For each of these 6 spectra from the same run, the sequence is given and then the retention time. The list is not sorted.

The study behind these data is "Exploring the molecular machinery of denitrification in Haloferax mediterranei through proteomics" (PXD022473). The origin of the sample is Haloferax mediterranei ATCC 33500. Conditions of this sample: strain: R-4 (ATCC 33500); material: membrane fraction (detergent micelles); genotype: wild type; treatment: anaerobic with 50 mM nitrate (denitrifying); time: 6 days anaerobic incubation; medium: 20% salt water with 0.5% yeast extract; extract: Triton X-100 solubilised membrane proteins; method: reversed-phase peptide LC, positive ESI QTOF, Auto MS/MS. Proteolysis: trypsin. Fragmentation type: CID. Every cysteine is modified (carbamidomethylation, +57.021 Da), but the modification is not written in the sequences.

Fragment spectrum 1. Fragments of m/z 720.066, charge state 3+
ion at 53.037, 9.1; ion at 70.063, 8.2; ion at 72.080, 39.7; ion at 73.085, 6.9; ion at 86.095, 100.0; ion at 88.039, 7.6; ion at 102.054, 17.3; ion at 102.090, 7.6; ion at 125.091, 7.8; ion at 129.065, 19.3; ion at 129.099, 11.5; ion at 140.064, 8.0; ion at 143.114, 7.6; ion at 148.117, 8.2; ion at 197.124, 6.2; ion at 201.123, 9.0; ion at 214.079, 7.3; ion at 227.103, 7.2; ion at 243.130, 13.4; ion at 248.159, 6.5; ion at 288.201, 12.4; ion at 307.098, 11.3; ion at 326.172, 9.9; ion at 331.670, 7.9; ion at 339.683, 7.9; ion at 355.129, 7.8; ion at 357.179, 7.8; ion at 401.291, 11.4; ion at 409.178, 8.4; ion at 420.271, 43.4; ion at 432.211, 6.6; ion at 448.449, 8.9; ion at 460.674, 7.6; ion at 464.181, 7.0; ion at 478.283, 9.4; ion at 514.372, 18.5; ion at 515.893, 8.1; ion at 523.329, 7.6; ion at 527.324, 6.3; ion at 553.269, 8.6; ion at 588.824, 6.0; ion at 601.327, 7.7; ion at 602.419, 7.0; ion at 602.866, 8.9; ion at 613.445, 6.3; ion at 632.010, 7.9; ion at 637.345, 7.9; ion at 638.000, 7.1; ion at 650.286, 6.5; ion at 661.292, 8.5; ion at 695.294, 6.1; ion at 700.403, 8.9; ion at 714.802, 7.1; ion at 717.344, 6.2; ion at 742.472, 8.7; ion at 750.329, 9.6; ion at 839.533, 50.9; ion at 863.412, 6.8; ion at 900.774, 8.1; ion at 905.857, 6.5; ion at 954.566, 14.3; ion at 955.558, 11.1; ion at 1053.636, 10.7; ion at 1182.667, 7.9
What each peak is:
- 70.063: imm. P
- 72.080: imm. V
- 86.095: imm. L/I
- 88.039: imm. D
- 102.054: imm. E
- 129.065: b2
- 227.103: PE internal
- 288.201: y2
- 326.172: PEV internal
- 357.179: b4
- 401.291: y3
- 420.271: y7^2
- 514.372: y4
- 527.324: y9^2
- 613.445: y5
- 742.472: y6
- 750.329: b7
- 839.533: y7
- 863.412: b8
- 954.566: y8
- 1053.636: y9
- 1182.667: y10
Shortlist: {"GAIDYETLLEVDPEVLLIR": "near certain, 99%"}
Eluted at 119.5 min

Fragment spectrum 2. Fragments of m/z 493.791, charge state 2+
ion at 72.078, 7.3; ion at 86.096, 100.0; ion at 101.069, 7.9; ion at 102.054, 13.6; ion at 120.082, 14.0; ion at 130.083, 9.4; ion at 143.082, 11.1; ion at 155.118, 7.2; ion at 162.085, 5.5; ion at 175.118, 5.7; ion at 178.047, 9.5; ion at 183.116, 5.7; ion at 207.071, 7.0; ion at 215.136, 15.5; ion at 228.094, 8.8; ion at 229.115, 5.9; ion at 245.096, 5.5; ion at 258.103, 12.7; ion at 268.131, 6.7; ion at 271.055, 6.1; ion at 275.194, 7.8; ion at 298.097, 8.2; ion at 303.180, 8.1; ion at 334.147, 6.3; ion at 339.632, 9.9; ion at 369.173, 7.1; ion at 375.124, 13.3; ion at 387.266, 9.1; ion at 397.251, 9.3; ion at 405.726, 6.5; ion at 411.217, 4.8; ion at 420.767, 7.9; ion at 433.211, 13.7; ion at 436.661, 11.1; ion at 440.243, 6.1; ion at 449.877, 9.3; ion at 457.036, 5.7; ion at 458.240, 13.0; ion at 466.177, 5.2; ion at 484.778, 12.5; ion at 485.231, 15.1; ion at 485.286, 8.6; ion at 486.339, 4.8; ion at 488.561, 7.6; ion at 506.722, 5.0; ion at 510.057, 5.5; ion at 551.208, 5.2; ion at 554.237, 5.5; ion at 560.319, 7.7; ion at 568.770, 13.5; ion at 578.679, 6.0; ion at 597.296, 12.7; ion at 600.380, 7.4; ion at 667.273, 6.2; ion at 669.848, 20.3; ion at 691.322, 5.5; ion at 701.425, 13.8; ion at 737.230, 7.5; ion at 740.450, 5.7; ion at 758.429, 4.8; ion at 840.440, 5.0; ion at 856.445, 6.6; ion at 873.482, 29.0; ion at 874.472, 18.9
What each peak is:
- 72.078: imm. V
- 86.096: imm. L/I
- 175.118: y1
- 229.115: b2
- 268.131: b3-H2O
- 369.173: b4-H2O
- 387.266: y3
- 484.778: parent-H2O^2
- 486.339: y4
- 600.380: y5
- 701.425: y6
- 740.450: y7-H2O
- 856.445: y8-NH3
- 873.482: y8
Shortlist: {"LDGTNVLVR": "very likely, 90%"}
Eluted at 41.4 min

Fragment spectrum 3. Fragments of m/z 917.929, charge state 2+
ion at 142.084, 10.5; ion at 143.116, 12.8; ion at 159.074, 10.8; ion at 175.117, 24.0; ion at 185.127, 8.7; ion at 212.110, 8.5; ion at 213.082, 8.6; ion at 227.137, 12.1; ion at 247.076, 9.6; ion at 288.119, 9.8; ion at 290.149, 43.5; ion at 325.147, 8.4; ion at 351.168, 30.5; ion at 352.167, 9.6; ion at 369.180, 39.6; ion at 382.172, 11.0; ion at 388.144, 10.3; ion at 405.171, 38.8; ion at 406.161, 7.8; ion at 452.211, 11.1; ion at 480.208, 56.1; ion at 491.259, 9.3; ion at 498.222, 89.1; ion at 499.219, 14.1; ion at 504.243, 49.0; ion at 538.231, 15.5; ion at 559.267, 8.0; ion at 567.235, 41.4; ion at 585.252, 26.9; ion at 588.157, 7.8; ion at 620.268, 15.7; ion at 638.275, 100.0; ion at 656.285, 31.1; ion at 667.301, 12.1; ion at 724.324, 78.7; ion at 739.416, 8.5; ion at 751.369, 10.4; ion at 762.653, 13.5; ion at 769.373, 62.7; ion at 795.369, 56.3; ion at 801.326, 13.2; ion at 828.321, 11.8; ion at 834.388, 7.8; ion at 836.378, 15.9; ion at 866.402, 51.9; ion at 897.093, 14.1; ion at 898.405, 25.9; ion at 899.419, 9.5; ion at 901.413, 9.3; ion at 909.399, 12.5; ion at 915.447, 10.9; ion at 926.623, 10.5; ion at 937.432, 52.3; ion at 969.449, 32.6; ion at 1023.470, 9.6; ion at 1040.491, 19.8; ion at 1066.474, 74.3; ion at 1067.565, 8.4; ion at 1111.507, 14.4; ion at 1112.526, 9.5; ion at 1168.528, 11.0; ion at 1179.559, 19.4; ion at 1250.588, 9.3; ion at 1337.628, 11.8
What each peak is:
- 175.117: y1
- 185.127: AL internal
- 288.119: GTE internal
- 290.149: y2
- 351.168: b4-H2O
- 369.180: b4
- 388.144: y3-NH3
- 405.171: y3
- 480.208: b5-H2O
- 498.222: b5
- 504.243: y4
- 567.235: b6-H2O
- 585.252: b6
- 638.275: b7-H2O
- 656.285: b7
- 667.301: y5
- 724.324: y6
- 751.369: b8-H2O
- 769.373: b8
- 795.369: y7
- 866.402: y8
- 898.405: b9
- 909.399: parent-NH3^2
- 937.432: y9
- 969.449: b10
- 1023.470: b11-NH3
- 1040.491: b11
- 1066.474: y10
- 1111.507: b12
- 1168.528: b13
- 1179.559: y11
- 1250.588: y12
- 1337.628: y13
Shortlist: {"(pyro)-QVGTESALEAAAGYVDDR": "near certain, 99%"}
Eluted at 83.3 min

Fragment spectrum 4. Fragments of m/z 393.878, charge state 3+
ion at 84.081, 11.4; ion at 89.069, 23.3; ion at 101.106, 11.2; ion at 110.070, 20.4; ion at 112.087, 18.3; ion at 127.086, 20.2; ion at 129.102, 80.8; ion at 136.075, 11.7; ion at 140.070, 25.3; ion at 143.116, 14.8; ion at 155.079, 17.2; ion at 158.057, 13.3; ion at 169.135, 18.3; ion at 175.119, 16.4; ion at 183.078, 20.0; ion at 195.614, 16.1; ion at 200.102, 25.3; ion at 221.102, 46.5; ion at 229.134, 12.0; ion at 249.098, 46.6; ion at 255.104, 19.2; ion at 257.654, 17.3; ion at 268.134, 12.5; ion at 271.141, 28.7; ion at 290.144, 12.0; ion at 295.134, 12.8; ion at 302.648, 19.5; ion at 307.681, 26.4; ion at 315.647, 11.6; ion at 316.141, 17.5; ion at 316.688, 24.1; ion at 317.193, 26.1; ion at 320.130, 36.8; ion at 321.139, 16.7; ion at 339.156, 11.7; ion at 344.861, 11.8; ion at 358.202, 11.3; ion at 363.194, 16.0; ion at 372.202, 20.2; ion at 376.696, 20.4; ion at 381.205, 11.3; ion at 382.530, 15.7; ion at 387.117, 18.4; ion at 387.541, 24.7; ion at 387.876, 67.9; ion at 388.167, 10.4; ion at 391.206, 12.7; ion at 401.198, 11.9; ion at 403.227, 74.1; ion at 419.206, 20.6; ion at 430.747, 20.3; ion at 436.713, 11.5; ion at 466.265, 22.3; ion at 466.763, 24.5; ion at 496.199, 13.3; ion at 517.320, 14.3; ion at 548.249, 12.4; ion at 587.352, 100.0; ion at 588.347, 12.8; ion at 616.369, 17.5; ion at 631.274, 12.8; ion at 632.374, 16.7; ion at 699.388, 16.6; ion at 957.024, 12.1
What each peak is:
- 84.081: imm. K-NH3
- 101.106: imm. K
- 110.070: imm. H
- 112.087: imm. R-NH3
- 175.119: y1
- 221.102: a2
- 249.098: b2
- 257.654: y4-NH3^2
- 290.144: y2
- 307.681: y5-H2O^2
- 316.141: b6-H2O^2
- 316.688: y5^2
- 320.130: b3
- 372.202: y6-H2O^2
- 381.205: y6^2
- 387.876: parent-H2O^3
- 391.206: a4
- 401.198: b4-H2O
- 403.227: y3
- 419.206: b4
- 430.747: y7^2
- 466.265: y8^2
- 466.763: y8^2 isotope
- 548.249: b5
- 631.274: b6-H2O
- 632.374: y5
Shortlist: {"(pyro)-QHAVETKLDR": "near certain, 99%"}
Eluted at 22.4 min

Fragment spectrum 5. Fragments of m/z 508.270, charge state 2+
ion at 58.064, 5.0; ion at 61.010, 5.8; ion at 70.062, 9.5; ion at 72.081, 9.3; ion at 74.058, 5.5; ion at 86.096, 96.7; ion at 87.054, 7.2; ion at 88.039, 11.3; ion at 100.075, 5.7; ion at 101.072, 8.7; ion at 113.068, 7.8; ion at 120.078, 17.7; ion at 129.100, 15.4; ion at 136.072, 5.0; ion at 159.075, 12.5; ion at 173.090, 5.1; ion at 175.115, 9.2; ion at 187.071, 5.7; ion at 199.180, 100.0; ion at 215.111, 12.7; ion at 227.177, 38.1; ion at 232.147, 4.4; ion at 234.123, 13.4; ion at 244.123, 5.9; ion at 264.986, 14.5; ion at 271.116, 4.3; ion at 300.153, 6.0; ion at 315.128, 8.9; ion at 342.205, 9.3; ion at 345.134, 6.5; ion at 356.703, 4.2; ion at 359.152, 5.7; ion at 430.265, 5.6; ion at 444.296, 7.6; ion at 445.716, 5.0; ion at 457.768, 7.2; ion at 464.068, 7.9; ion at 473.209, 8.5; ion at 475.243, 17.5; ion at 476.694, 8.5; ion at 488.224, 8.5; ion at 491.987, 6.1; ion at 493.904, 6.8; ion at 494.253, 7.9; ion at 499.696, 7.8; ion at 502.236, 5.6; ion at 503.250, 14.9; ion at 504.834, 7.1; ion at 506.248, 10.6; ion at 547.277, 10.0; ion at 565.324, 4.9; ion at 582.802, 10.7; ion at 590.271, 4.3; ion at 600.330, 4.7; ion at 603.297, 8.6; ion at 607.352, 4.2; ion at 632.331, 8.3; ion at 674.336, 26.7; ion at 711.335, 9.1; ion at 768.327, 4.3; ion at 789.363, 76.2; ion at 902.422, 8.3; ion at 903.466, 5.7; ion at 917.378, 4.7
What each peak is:
- 86.096: imm. L/I
- 88.039: imm. D
- 101.072: imm. Q
- 159.075: DA-CO internal
- 187.071: DA internal
- 199.180: a2
- 215.111: y2-NH3
- 227.177: b2
- 300.153: IDA internal
- 315.128: DAQ internal
- 342.205: b3
- 475.243: y4
- 603.297: y5
- 674.336: y6
- 789.363: y7
Shortlist: {"IIDAQGWGR": "near certain, 99%"}
Eluted at 42.8 min

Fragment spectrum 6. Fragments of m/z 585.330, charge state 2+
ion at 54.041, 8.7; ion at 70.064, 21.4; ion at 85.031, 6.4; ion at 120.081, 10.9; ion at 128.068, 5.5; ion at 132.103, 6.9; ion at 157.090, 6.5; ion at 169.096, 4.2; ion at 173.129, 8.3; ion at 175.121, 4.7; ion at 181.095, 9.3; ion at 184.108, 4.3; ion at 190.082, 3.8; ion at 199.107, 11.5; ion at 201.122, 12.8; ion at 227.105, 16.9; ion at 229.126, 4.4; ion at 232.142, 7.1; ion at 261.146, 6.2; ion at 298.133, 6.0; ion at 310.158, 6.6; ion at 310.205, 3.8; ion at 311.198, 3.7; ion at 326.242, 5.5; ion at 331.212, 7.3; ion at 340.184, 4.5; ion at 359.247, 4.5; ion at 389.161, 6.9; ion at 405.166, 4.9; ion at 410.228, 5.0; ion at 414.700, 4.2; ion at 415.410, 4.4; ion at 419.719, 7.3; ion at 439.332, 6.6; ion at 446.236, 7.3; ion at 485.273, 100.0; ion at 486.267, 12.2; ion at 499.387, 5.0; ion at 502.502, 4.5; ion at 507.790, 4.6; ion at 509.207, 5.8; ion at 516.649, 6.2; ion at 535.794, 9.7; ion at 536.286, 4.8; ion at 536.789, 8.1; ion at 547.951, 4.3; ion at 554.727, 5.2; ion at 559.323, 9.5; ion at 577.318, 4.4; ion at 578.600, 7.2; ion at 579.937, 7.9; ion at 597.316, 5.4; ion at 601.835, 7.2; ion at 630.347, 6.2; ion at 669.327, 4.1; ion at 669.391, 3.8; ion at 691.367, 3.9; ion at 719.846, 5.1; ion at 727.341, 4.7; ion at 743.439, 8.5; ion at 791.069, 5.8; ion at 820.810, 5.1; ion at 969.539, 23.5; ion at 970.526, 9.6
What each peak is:
- 70.064: imm. P
- 173.129: a2
- 175.121: y1
- 199.107: TP internal
- 201.122: b2
- 227.105: PE internal
- 232.142: y2
- 331.212: y3
- 446.236: y4
- 485.273: y9^2
- 535.794: y10^2
- 559.323: y5
- 630.347: y6
- 743.439: y7
- 969.539: y9
Shortlist: {"VTPELALDVGR": "near certain, 99%"}
Eluted at 61.1 min